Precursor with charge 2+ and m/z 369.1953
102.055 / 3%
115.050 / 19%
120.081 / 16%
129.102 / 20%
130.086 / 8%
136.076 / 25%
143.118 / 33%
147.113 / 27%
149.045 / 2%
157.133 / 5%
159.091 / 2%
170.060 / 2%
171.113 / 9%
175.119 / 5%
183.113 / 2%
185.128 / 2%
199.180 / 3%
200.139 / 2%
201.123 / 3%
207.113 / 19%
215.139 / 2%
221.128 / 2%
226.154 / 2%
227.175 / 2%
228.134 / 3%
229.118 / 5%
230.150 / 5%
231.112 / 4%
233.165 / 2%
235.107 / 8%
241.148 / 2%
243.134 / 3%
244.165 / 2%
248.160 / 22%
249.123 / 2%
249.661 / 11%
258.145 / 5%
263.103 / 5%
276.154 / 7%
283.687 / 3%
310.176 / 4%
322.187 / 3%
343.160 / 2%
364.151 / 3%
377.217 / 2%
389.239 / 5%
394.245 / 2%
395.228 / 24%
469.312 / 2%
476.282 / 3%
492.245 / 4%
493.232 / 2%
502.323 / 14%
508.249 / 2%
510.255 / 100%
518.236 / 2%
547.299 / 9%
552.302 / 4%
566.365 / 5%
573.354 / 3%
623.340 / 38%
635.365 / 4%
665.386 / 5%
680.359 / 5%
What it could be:
* GGLDFTK (prob. 0.95)
Calculated monoisotopic mass: 736.3756 Da
Matched intensity: 68%
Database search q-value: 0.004
Measured neutral mass: 736.376 Da
Order not fixed by the main ion series: none
Fragment assignments:
- y1, 147.113
- y2, 248.160
- y3, 395.228
- y4, 510.255
- y5, 623.340
- y6, 680.359
- b2, 115.050
- b3, 228.134
- b4, 343.160
- y1-H2O, 129.102
- y1-NH3, 130.086
- y2-H2O, 230.150
- y3-H2O, 377.217
- y4-H2O, 492.245
- y4-NH3, 493.232
- a3, 200.139
- internal GL-CO, 143.118
- internal GL, 171.113
- internal LD-CO, 201.123
- internal FT-CO, 221.128
- internal LD, 229.118
- internal FT-H2O, 231.112
- internal DF-CO, 235.107
- internal FT, 249.123
- internal DF, 263.103
- internal DFT, 364.151
- imm. F, 120.081

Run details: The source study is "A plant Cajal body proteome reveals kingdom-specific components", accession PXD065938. organism=Nicotiana benthamiana. Conditions of this sample: material: leaf nuclear fractions and isolated Cajal bodies; extract: fluorescence-activated sorted nuclei and particles, crosslink reversed; method: label-free, Orbitrap Exploris 480, top20 HCD; pooled peak list. Peptides were generated by digestion with trypsin. Fragment m/z values are singly charged equivalents where a charge could be assigned, and as recorded otherwise.